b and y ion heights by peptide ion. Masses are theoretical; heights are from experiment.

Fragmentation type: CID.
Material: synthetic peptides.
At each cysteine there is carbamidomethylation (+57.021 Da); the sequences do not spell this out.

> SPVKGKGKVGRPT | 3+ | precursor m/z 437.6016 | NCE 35
185.09	12	b_2
217.12	4	y_2
265.16	1	y_5(2+)
284.16	12	b_3
329.21	7	y_6(2+)
357.72	16	y_7(2+)
391.75	56	b_8(2+)
412.26	21	b_4
421.76	47	y_8(2+)
430.24	21	y_4
450.27	34	y_9(2+)
469.28	3	b_5
514.32	65	y_10(2+)
529.31	49	y_5
547.84	6	b_11(2+)
563.86	100	y_11(2+)
596.37	24	b_12(2+)
597.37	31	b_6
612.38	15	y_12(2+)
654.39	3	b_7
657.40	4	y_6
714.43	7	y_7
899.54	1	y_9

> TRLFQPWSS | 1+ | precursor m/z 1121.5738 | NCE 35
371.24	19	b_3
379.16	3	y_3
476.21	71	y_4
518.31	19	b_4
604.27	13	y_5
646.37	95	b_5
743.42	4	b_6
864.43	7	y_7
929.50	30	b_7
1016.53	100	b_8
1020.53	25	y_8

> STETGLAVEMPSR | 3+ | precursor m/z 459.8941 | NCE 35
175.12	3	y_1
180.11	11	y_3(2+)
189.09	1	b_2
245.63	17	y_4(2+)
262.15	3	y_2
310.15	15	y_5(2+)
318.13	2	b_3
359.20	100	y_3
395.20	11	y_7(2+)
419.18	3	b_4
451.74	21	y_8(2+)
476.20	1	b_5
490.24	46	y_4
530.78	2	y_10(2+)
589.28	7	b_6
595.30	5	y_11(2+)
619.29	41	y_5
645.82	2	y_12(2+)
660.32	9	b_7
718.36	6	y_6
759.39	6	b_8
789.39	2	y_7
888.43	8	b_9
902.48	1	y_8
1019.47	2	b_10

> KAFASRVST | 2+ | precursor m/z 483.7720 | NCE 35
200.14	10	b_2
207.10	3	y_2
331.19	4	b_6(2+)
347.21	5	b_3
380.73	9	b_7(2+)
384.21	4	y_7(2+)
418.24	9	b_4
419.72	2	y_8(2+)
424.24	43	b_8(2+)
462.27	6	y_4
505.28	1	b_5
549.30	24	y_5
620.34	34	y_6
661.38	3	b_6
760.45	6	b_7
767.40	91	y_7
838.44	100	y_8
847.48	8	b_8

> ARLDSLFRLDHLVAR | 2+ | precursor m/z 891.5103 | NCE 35
456.26	24	b_4
458.31	2	y_4
594.33	4	b_10(2+)
595.37	100	y_5
663.89	3	y_11(2+)
710.39	5	y_6
719.40	1	b_12(2+)
768.94	4	b_13(2+)
777.94	3	y_13(2+)
803.44	2	b_7
804.45	47	b_14(2+)
823.48	3	y_7
855.99	1	y_14(2+)
959.54	2	b_8
1072.63	3	b_9
1187.65	51	b_10
1326.76	14	y_11
1607.90	2	b_14

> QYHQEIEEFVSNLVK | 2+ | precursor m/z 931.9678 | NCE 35
359.27	3	y_3
429.19	8	b_3
468.26	2	y_8(2+)
473.31	5	y_4
529.23	2	b_8(2+)
557.25	4	b_4
560.34	23	y_5
589.33	3	y_10(2+)
602.77	3	b_9(2+)
652.30	6	b_10(2+)
653.85	2	y_11(2+)
659.41	14	y_6
686.29	8	b_5
695.82	4	b_11(2+)
717.88	7	y_12(2+)
752.84	8	b_12(2+)
786.41	100	y_13(2+)
799.37	12	b_6
806.48	20	y_7
809.38	16	b_13(2+)
858.92	18	b_14(2+)
867.94	19	y_14(2+)
935.52	8	y_8
1057.46	8	b_8
1064.56	33	y_9
1177.65	26	y_10
1204.53	8	b_9
1303.60	11	b_10
1306.69	27	y_11
1390.63	4	b_11
1434.75	27	y_12
1504.67	2	b_12
1571.81	11	y_13
1617.75	3	b_13
1716.82	4	b_14

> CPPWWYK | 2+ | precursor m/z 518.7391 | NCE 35
258.09	8	b_2
310.18	18	y_2
355.14	5	b_3
390.20	66	y_5(2+)
438.72	20	y_6(2+)
496.26	29	y_3
541.22	3	b_4
682.33	19	y_4
727.30	5	b_5
779.39	100	y_5
876.44	8	y_6
890.37	12	b_6

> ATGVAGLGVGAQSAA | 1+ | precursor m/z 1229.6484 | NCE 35
447.22	1	y_5
570.32	1	b_7
603.31	2	y_7
627.35	6	b_8
660.33	10	y_8
726.41	7	b_9
773.42	2	y_9
783.44	12	b_10
830.44	16	y_10
854.47	6	b_11
901.47	41	y_11
982.53	13	b_12
1000.54	6	y_12
1057.56	25	y_13
1069.56	55	b_13
1140.60	100	b_14
1158.61	14	y_14

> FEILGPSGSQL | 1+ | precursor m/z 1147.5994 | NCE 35
404.21	2	y_4
503.29	2	b_4
588.30	35	y_6
645.32	100	y_7
744.39	8	b_7
758.40	50	y_8
801.41	7	b_8
871.49	29	y_9
888.45	20	b_9
1000.53	1	y_10
1016.50	53	b_10

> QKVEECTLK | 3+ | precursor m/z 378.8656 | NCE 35
129.08	19	b_2(2+)
130.60	19	y_2(2+)
147.11	23	y_1
260.20	13	y_2
261.14	13	y_4(2+)
307.66	10	b_5(2+)
356.23	6	b_3
361.24	100	y_3
387.68	3	b_6(2+)
438.20	3	b_7(2+)
439.72	10	y_7(2+)
485.27	10	b_4
494.74	16	b_8(2+)
503.77	26	y_8(2+)
521.28	45	y_4
614.31	6	b_5
650.32	16	y_5